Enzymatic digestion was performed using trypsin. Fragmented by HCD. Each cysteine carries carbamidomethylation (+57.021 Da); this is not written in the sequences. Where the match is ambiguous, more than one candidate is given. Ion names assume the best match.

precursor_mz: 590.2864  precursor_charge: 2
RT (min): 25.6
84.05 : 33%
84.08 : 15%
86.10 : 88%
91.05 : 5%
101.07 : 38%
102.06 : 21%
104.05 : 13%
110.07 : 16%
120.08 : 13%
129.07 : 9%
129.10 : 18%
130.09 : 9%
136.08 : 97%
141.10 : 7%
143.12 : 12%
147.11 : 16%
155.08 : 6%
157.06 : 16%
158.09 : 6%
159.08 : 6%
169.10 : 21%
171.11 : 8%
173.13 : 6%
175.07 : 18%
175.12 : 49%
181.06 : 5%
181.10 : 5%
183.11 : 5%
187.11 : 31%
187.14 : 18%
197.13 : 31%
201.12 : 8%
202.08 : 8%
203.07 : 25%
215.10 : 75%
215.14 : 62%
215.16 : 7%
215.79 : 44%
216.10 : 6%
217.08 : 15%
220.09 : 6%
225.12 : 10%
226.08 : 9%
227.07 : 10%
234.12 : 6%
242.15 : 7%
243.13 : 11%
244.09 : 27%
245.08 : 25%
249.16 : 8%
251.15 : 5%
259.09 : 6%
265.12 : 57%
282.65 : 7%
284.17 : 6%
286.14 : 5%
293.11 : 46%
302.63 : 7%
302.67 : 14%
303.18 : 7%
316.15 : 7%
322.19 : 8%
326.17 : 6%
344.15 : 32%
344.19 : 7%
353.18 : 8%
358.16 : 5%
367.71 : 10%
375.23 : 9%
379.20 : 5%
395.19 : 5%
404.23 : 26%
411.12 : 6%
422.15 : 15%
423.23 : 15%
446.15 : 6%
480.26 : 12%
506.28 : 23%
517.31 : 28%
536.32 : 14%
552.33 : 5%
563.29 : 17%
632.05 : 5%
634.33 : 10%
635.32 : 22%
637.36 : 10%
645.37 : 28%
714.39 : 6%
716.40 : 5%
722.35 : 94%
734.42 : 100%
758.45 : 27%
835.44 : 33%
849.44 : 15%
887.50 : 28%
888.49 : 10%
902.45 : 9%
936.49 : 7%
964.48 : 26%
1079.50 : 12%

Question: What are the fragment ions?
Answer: y(1) +R = 175.12, y(2) +F = 322.19, y(3) +T = 423.23, y(4) +L = 536.32, y(5) +T = 637.36, y(6) +P = 734.42, y(6) 2+ = 367.71, y(7) +D = 849.44, b(2) +SD = 203.07, b(4) +QD = 446.15, y(1)-NH3 = 158.09, y(6)-H2O = 716.40, y(8)-H2O 2+ = 480.26, a(2) = 175.07, imm. Q-NH3 = 84.05, imm. L/I = 86.10, imm. Q = 101.07, imm. F = 120.08

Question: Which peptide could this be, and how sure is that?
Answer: SDQDPTLTFR (99%)
Probably mixed in: YEELQITAGR (2+, m/z 590.31): b(2) = 293.11, y(3) = 303.18, y(4) = 404.23, b(3) = 422.15, y(5) = 517.31, y(6) = 645.37, y(7) = 758.45, y(8) = 887.50